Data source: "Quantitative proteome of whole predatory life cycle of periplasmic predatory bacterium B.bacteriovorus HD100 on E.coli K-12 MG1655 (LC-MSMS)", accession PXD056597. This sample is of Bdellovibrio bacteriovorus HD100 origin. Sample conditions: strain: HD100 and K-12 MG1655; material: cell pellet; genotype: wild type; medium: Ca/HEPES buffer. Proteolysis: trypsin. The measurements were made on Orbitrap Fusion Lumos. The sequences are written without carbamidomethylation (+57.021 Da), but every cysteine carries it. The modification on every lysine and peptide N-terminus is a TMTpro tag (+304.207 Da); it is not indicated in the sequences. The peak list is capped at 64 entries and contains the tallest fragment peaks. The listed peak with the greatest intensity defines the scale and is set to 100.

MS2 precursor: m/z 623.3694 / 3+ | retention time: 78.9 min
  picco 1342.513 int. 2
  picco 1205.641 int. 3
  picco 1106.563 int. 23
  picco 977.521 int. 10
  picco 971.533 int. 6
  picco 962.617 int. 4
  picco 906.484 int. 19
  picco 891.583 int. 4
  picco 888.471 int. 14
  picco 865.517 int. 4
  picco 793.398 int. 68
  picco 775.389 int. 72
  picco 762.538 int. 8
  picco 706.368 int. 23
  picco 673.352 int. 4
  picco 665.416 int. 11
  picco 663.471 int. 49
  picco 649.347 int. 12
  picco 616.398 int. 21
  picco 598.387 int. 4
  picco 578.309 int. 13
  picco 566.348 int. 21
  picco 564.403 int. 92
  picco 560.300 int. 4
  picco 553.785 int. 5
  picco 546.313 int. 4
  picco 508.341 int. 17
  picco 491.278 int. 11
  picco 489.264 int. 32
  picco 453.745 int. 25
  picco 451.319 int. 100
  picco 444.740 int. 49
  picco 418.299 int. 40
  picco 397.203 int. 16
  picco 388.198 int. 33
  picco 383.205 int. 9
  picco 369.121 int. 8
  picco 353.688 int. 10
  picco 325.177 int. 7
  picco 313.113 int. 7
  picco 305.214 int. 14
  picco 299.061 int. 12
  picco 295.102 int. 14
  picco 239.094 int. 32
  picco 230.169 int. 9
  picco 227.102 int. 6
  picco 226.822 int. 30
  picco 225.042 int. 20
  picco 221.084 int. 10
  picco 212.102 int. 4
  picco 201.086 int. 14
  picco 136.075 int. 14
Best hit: ADSAGSLAEVVLK (confidence 99%)
Mods: only the fixed ones | Calculated mass: 1867.0912 Da | Bonds covered: 11 of 12 | From protein: Serine protease, subtilase family (Bd1444, Q6MN19) | Position in protein: 771-783 | Species: Bdellovibrio bacteriovorus | Observed mass: 1867.086 Da
Peak annotations: 451.319 is y1 | 564.403 is y2 | 775.389 is b6-H2O | 793.398 is b6 | 663.471 is y3 | 1106.563 is b9 | 706.368 is b5 | 906.484 is b7 | 201.086 is internal AE | 888.471 is b7-H2O | 305.214 is tag ion | 578.309 is b3 | 649.347 is b4 | 491.278 is b2 | 977.521 is b8 | 762.538 is y4 | 891.583 is y5 | 560.300 is b3-H2O | 962.617 is y6 | 1205.641 is b10